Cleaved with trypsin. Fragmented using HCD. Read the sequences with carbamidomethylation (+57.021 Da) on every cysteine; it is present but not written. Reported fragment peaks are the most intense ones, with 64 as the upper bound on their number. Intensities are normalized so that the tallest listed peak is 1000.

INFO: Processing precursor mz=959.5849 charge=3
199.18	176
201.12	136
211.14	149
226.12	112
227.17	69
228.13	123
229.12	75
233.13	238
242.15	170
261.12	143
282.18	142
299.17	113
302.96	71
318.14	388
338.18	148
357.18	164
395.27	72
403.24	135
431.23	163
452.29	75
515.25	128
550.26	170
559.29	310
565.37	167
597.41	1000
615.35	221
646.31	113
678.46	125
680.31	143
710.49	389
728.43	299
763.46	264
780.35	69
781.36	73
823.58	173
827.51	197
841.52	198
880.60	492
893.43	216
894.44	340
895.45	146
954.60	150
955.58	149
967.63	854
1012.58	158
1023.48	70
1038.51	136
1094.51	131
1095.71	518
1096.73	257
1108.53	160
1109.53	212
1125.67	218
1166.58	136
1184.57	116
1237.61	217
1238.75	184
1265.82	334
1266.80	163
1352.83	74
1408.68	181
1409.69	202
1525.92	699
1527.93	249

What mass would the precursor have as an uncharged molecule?
The value is 2875.733 Da, the product of (m/z − 1.00728) and 3.

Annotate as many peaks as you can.
y5: 597.41
y6: 710.49
y7: 823.58
y8: 880.60
y9: 967.63
y14: 1525.92
y14++: 763.46
b2: 227.17
b6: 565.37
b7: 678.46
b8: 841.52
b9: 954.60
b12: 1238.75
a2: 199.18
internal LP: 211.14
internal VQ: 228.13
internal PY-CO: 233.13
internal LQ: 242.15
internal PY: 261.12
internal PLA: 282.18
internal QGL: 299.17
internal PYG: 318.14
internal LPLA: 395.27
internal GLPY: 431.23
internal PLAGL: 452.29
internal PYGLQ: 559.29
internal PLAGLY: 615.35

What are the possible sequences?
LLPLAGLYLVQGLPYGLQSGLLPVLLR
Match confidence: firm, 98%